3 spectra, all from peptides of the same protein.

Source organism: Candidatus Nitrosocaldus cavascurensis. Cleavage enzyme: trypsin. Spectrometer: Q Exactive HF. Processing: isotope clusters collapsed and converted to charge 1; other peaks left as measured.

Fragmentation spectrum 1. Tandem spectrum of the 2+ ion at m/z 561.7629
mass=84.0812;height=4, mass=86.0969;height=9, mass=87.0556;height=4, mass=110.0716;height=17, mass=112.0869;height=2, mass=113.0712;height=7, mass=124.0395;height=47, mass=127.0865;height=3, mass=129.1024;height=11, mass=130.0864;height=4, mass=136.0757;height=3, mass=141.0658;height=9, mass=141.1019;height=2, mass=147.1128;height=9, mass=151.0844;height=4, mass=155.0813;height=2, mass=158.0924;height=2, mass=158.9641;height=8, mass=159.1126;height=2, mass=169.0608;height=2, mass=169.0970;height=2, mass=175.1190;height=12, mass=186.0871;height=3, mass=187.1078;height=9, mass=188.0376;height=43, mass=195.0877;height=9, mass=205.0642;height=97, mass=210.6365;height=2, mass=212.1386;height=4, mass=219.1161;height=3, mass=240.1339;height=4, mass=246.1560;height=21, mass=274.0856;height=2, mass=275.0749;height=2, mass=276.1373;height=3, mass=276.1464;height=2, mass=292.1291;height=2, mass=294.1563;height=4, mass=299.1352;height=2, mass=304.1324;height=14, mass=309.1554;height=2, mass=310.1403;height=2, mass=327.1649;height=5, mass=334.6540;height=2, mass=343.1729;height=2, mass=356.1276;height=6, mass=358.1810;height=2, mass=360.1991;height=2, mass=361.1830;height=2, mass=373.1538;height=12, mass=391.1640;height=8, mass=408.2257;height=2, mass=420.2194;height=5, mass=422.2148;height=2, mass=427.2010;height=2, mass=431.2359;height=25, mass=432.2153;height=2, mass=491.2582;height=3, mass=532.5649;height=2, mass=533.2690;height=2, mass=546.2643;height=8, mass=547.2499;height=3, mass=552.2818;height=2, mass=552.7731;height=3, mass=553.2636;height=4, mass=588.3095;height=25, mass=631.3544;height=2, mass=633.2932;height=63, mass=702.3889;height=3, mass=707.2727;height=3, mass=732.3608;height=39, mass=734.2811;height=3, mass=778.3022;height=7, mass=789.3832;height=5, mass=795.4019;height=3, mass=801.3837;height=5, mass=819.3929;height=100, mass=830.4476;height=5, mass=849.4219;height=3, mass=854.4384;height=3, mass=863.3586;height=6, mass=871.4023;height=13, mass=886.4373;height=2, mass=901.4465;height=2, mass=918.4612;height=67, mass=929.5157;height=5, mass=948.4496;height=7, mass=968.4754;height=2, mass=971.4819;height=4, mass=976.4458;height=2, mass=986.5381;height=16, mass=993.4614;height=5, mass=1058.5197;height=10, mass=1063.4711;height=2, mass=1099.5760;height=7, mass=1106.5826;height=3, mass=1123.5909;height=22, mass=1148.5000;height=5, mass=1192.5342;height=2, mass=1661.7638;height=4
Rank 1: GM[Oxidation]VSVSDANAR
Chance of being right: 99%
Annotated peaks: 87.0556 -> Imm-N, 112.0869 -> Imm-R-NH3, 141.0658 -> b(2)-CH4SO, 158.0924 -> y(1)-NH3, 159.1126 -> int. VS-CO, 169.0970 -> int. VS-H2O, 175.1190 -> y(1), 186.0871 -> int. AN, 187.1078 -> int. VS, 205.0642 -> b(2), 240.1339 -> b(3)-CH4SO, 246.1560 -> y(2), 276.1373 -> a(3), 304.1324 -> b(3), 327.1649 -> b(4)-CH4SO, 343.1729 -> y(3)-NH3, 360.1991 -> y(3), 373.1538 -> b(4)-H2O, 391.1640 -> b(4), 431.2359 -> y(4), 546.2643 -> y(5), 633.2932 -> y(6), 732.3608 -> y(7), 801.3837 -> y(8)-H2O, 819.3929 -> y(8), 918.4612 -> y(9)

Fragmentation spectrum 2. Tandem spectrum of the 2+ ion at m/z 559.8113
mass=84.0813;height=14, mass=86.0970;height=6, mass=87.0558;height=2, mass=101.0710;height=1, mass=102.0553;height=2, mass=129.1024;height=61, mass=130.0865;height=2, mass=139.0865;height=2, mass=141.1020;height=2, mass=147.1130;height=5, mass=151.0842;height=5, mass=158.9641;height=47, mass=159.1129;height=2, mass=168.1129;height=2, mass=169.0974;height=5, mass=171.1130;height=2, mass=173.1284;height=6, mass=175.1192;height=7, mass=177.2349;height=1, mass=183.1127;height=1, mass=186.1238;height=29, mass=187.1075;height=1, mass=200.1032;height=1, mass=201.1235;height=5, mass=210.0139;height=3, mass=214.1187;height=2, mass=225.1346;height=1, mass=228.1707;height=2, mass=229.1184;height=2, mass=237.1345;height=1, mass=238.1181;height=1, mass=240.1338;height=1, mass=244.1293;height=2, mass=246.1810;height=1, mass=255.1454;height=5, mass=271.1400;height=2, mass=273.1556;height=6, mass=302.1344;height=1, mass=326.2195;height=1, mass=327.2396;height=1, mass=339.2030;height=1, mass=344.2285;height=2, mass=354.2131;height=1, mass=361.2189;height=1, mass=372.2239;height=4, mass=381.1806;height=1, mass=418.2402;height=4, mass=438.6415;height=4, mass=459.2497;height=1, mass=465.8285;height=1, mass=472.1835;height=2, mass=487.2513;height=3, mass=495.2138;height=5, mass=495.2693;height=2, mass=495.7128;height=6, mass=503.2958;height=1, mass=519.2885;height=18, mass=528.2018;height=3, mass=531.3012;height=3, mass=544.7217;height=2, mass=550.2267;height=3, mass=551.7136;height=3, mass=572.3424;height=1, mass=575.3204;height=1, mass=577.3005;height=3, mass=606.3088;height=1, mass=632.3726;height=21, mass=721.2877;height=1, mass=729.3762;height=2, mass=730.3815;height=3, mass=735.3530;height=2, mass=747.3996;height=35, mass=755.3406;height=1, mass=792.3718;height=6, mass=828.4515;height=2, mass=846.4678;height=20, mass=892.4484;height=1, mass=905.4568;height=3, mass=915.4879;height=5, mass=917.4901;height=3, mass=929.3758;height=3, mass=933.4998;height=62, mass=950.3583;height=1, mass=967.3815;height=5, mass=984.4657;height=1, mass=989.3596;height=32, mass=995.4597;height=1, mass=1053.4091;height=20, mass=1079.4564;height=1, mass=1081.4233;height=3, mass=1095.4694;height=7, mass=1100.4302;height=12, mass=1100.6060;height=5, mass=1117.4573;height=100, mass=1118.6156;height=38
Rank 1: GKSVDITGSVR
Chance of being right: 99%
Annotated peaks: 84.0813 -> Imm-K-NH3, 86.0970 -> Imm-L/I, 168.1129 -> b(2)-H2O, 169.0974 -> b(2)-NH3, 175.1192 -> y(1), 186.1238 -> b(2), 244.1293 -> b(5)++, 255.1454 -> b(3)-H2O, 273.1556 -> b(3), 302.1344 -> int. SVD, 344.2285 -> a(4), 354.2131 -> b(4)-H2O, 361.2189 -> y(3), 372.2239 -> b(4), 418.2402 -> y(4), 487.2513 -> b(5), 519.2885 -> y(5), 531.3012 -> y(10)++, 632.3726 -> y(6), 747.3996 -> y(7), 828.4515 -> y(8)-H2O, 846.4678 -> y(8), 915.4879 -> y(9)-H2O, 933.4998 -> y(9), 1118.6156 -> prec

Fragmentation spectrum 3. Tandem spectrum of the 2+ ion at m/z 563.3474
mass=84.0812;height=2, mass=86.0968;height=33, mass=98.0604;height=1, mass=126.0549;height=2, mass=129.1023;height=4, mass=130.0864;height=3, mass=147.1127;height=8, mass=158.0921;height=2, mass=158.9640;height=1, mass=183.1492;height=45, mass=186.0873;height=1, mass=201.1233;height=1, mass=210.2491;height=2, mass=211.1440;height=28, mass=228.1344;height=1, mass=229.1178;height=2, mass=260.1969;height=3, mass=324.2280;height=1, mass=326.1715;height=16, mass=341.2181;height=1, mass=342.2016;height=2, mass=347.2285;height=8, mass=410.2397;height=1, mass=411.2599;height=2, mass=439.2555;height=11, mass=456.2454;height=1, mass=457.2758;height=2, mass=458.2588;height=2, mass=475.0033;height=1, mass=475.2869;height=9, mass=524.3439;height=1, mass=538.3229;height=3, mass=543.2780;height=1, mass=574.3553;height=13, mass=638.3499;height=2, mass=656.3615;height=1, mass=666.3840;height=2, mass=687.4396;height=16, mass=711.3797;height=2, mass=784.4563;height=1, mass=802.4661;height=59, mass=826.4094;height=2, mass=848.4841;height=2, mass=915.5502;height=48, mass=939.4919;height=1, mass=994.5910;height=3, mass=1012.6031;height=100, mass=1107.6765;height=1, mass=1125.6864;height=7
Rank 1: LPLDLVQSLK
Chance of being right: 99%
Annotated peaks: 84.0812 -> Imm-K-NH3, 86.0968 -> Imm-L/I, 129.1023 -> y(1)-H2O, 130.0864 -> y(1)-NH3, 147.1127 -> y(1), 183.1492 -> a(2), 201.1233 -> int. SL, 211.1440 -> b(2), 228.1344 -> int. VQ, 229.1178 -> int. LD, 260.1969 -> y(2), 324.2280 -> b(3), 326.1715 -> int. PLD, 341.2181 -> int. LVQ, 342.2016 -> int. LDL, 347.2285 -> y(3), 411.2599 -> a(4), 439.2555 -> b(4), 456.2454 -> int. DLVQ, 457.2758 -> y(4)-H2O, 458.2588 -> y(4)-NH3, 475.2869 -> y(4), 538.3229 -> int. PLDLV, 574.3553 -> y(5), 666.3840 -> int. PLDLVQ, 687.4396 -> y(6), 784.4563 -> y(7)-H2O, 802.4661 -> y(7), 848.4841 -> b(8)-H2O, 915.5502 -> y(8), 994.5910 -> y(9)-H2O, 1012.6031 -> y(9), 1125.6864 -> prec

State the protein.
Peptide/opine/nickel ABC uptake transporter, substrate-binding protein (NCAV_0776, A0A2K5AQR5).

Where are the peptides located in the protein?
LPLDLVQSLK (76-85), GMVSVSDANAR (628-638), GKSVDITGSVR (711-721).

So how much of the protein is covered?
The sequence coverage is 32 of 954 residues, equal to 3%.